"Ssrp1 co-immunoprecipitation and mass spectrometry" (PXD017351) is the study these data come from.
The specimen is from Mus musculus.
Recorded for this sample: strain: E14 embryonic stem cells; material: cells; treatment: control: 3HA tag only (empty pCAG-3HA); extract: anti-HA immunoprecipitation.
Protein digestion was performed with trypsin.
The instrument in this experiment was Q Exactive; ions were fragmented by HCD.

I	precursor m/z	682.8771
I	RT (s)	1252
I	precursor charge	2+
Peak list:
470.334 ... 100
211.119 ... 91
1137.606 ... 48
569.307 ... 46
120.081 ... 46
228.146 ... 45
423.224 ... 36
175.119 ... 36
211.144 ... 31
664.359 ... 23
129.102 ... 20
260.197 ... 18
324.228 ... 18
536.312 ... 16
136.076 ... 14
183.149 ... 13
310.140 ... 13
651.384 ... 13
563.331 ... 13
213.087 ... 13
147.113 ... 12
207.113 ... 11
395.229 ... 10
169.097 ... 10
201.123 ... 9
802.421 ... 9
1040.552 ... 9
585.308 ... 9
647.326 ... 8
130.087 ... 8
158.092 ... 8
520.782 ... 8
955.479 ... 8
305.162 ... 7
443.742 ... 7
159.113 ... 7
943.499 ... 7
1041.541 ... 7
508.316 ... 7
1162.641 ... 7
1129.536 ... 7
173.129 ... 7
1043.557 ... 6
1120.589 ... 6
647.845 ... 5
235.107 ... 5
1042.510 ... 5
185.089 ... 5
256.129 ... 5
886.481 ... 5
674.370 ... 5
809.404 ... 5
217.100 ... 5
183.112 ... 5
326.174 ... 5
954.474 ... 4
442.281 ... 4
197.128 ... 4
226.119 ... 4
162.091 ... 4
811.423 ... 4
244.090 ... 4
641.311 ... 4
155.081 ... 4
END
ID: ARPPGPPELGAFR (prob. 99%)
Mods: none; Monoisotopic mass: 1363.7361 Da; Mass error: +2.6 ppm; Matched intensity: 43%; From protein: ETS domain-containing transcription factor ERF (Erf, P70459); Residues: 206-218; Organism: Mus musculus; Order taken from the database: A1-R2, P6-E8, L9-A11
Annotation: 120.081 -> imm(F), 155.081 -> int PG, 158.092 -> y1-NH3, 175.119 -> y1, 211.119 -> b2-NH3, 228.146 -> b2, 305.162 -> y2-NH3, 443.742 -> y8^2+, 520.782 -> y10^2+, 563.331 -> y5, 569.307 -> y11^2+, 802.421 -> b8, 886.481 -> y8, 943.499 -> y9, 1040.552 -> y10, 1043.557 -> b11, 1120.589 -> y11-NH3, 1137.606 -> y11